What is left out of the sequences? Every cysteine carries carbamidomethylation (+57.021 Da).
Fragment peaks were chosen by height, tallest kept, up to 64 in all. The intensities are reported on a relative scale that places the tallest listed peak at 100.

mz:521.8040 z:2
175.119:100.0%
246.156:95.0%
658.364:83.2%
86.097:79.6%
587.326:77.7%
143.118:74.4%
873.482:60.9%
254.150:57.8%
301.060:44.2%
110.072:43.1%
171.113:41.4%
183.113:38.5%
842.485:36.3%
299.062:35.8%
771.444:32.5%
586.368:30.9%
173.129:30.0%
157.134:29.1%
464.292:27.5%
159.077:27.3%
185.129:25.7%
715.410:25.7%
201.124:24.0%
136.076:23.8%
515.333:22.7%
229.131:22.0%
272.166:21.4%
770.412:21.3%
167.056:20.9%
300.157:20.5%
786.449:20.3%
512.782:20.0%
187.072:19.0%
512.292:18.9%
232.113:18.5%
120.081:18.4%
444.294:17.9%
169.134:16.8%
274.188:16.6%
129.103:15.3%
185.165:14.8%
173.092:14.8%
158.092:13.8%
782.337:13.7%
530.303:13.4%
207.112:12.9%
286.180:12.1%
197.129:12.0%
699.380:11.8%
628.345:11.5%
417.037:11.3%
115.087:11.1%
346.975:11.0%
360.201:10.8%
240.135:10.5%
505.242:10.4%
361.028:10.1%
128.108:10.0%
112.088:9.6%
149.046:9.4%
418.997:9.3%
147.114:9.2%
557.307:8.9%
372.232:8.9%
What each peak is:
y1 +R: 175.119
y2 +A: 246.156
y4 +GG: 360.201
y6 +GI: 530.303
y7 +G: 587.326
y8 +A: 658.364
y9 +L: 771.444
y10 +A: 842.485
b2 +VT: 201.124
y1-NH3: 158.092
y2-NH3: 229.131
b2-H2O: 183.113
b3-H2O: 254.150
a2: 173.129
internal GI-CO: 143.118
internal AL-CO: 157.134
internal GI: 171.113
internal TA: 173.092
internal AL: 185.129
immonium L/I: 86.097
immonium R-NH3: 112.088
Potential peptides: {"VTALAGGIGGAR": "near certain, 99%"}
Modifications: none
Calculated monoisotopic mass: 1041.5931 Da
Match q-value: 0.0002
From protein: 2-phospho-L-lactate transferase (FRAAL1260, Q0RR99)
Taxon: Frankia alni
Stretches of unproven order: V1-T2, G7-I8

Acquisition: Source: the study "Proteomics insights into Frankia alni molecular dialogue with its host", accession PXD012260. Sample species: Frankia alni ACN14a. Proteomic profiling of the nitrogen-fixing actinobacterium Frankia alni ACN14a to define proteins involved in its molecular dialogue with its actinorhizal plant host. Sample conditions: strain: ACN14a. Protease: trypsin. Which instrument? Q Exactive.